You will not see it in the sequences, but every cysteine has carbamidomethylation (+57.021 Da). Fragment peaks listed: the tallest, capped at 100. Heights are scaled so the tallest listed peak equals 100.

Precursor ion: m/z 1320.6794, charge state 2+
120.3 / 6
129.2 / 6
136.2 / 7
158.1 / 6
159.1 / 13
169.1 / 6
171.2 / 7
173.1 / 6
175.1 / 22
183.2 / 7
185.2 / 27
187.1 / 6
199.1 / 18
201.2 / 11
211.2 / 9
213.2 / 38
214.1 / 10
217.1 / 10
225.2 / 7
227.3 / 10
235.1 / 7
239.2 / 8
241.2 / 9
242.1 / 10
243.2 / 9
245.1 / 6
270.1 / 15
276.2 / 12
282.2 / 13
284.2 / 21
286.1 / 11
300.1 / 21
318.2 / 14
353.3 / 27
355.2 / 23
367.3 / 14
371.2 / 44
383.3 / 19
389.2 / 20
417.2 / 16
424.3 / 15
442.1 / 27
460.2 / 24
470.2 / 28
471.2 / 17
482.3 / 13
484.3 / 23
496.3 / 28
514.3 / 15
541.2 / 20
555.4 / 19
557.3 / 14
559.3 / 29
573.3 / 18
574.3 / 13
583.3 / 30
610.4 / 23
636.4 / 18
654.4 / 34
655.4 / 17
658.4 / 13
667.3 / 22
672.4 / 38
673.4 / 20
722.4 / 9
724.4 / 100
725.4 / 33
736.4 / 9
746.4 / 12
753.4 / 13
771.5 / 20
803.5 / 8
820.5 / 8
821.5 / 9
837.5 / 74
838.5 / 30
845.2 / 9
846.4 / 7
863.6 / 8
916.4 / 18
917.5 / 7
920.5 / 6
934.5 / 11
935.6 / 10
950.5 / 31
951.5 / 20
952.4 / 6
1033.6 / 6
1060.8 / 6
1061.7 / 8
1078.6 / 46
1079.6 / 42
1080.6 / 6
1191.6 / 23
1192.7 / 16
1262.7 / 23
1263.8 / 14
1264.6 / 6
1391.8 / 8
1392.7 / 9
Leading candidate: LVASETAVYVTDEAIQILGGNGYTR, 99%
Theoretical neutral mass: 2639.3443 Da | Precursor error: -0.0 ppm | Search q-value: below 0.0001 | Source protein: Acyl-CoA dehydrogenase (MSMEG_0531, A0QPV4) | Species: Mycolicibacterium smegmatis | Residues the ladder does not order: L1-V2, E5-A7, T11-D12, G22-Y23
Fragment assignments: {"imm. Y": 136.2, "y1-NH3": 158.1, "y1": 175.1, "a2": 185.2, "b2": 213.2, "y2": 276.2, "b3": 284.2, "b4-H2O": 353.3, "b4": 371.2, "b5-H2O": 482.3, "y4": 496.3, "a6": 573.3, "b6-H2O": 583.3, "y5": 610.4, "b7-H2O": 654.4, "b7-H2O iso1": 655.4, "y6": 667.3, "b7": 672.4, "b7 iso1": 673.4, "y7": 724.4, "y7 iso1": 725.4, "b8-H2O": 753.4, "b8": 771.5, "y8-NH3": 820.5, "y8": 837.5, "y8 iso1": 838.5, "b9-H2O": 916.4, "b9": 934.5, "y9": 950.5, "y9 iso1": 951.5, "b10": 1033.6, "y10": 1078.6, "y11": 1191.6, "y11 iso1": 1192.7, "y12": 1262.7, "y12 iso1": 1263.8, "y13": 1391.8, "y13 iso1": 1392.7}

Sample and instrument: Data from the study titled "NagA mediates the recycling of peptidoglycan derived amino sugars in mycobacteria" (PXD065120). Species sampled: Mycolicibacterium smegmatis. Sample details: material: whole cells; medium: Middlebrook 7H9; time: mid-exponential phase (OD600 0.8); genotype: wild type. The proteins were cleaved with trypsin. These spectra were measured on Orbitrap Fusion. Low-resolution MS/MS; allow 0.5 m/z on fragment masses.